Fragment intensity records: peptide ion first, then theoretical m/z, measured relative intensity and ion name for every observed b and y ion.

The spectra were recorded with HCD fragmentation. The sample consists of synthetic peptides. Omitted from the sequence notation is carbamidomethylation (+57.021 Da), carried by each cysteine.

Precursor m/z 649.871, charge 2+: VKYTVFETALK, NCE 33
147.113 320 y1
228.171 440 b2
260.197 200 y2
331.234 160 y3
391.234 250 b3
432.282 390 y4
492.282 60 b4
520.277 60 b9 2+
561.324 200 y5
591.350 80 b5
600.337 300 y10 2+
708.393 480 y6
807.461 280 y7
908.509 659 y8
1039.546 20 b9
1071.572 999 y9
1199.667 30 y10

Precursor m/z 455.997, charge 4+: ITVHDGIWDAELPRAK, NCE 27
147.113 210 y1
215.139 190 b2
218.150 50 y2
236.156 50 y4 2+
292.698 150 y5 2+
312.161 40 b6 2+
362.529 60 y9 3+
368.703 40 b7 2+
392.737 360 y7 2+
450.251 380 y8 2+
451.266 80 b4
471.304 999 y4
503.260 440 y13 3+
519.256 60 b9 2+
536.283 190 y14 3+
543.291 380 y9 2+
566.293 50 b5
569.965 729 y15 3+
584.388 290 y5
623.315 260 b6
628.343 170 y11 2+
685.857 160 y12 2+
713.430 230 y6
736.399 290 b7
754.386 170 y13 2+
784.468 190 y7
899.495 110 y8

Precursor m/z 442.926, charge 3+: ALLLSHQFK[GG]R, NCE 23
185.128 130 b2
298.213 30 b3
415.225 40 y5 2+
458.741 130 y6 2+
515.283 260 y7 2+
564.325 20 y3
571.825 999 y8 2+
628.367 60 y9 2+
692.384 20 y4
916.475 10 y6

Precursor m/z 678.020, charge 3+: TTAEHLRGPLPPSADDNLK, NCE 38
147.113 819 y1
203.103 290 b2
260.197 240 y2
374.240 200 y3
405.217 120 b7 2+
430.211 180 y8 2+
433.728 240 b8 2+
478.738 430 y9 2+
482.254 90 b9 2+
489.267 290 y4
538.796 210 b10 2+
540.241 160 b5
604.294 170 y5
762.363 420 y7
815.439 170 y15 2+
859.416 999 y8
866.448 260 b8
956.468 589 y9
1076.585 559 b10

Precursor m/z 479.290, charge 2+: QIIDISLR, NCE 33
175.119 200 y1
242.150 70 b2
288.203 50 y2
358.719 10 y6 2+
375.235 330 y3
488.319 639 y4
603.346 909 y5
716.430 999 y6
829.514 70 y7

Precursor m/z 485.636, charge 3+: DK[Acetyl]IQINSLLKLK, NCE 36
147.113 180 y1
260.197 280 y2
264.145 10 b4 2+
286.140 999 b2
351.250 10 y6 2+
388.292 280 y3
399.224 380 b3
421.224 10 b7 2+
501.376 350 y4
527.282 170 b4
528.842 30 y9 2+
614.460 140 y5
640.366 60 b5
701.492 240 y6
815.535 250 y7
928.619 190 y8
1056.678 30 y9

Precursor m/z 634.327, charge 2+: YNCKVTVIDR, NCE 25
175.119 559 y1
278.114 350 b2
290.146 130 y2
403.230 230 y3
438.144 350 b3
495.774 909 y8 2+
502.298 170 y4
552.795 689 y9 2+
566.239 150 b4
603.346 999 y5
665.308 350 b5
702.414 959 y6
766.355 120 b6
830.509 549 y7
865.424 90 b7
978.508 70 b8
990.540 390 y8
1093.535 290 b9

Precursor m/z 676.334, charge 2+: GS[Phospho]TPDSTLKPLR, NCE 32
175.119 120 y1
288.203 10 y2
385.256 370 y3
407.761 120 y7 2+
465.274 40 y8 2+
513.351 180 y4
513.801 999 y9 2+
564.325 60 y10 2+
626.435 130 y5
727.482 130 y6
814.515 240 y7
929.541 190 y8
1026.594 579 y9

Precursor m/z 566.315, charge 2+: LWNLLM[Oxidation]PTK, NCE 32
147.113 90 y1
248.160 70 y2
300.171 659 b2
345.213 859 y3
414.214 290 b3
492.249 310 y4
509.773 30 y8 2+
527.298 50 b4
605.333 400 y5
640.382 10 b5
718.417 280 y6
832.460 999 y7
1018.539 120 y8

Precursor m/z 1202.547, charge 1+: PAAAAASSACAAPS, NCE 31
240.134 410 b3
311.171 589 b4
382.208 999 b5
453.246 769 b6
540.278 300 b7
627.310 470 b8
698.347 340 b9
858.377 719 b10
929.415 669 b11
1000.452 549 b12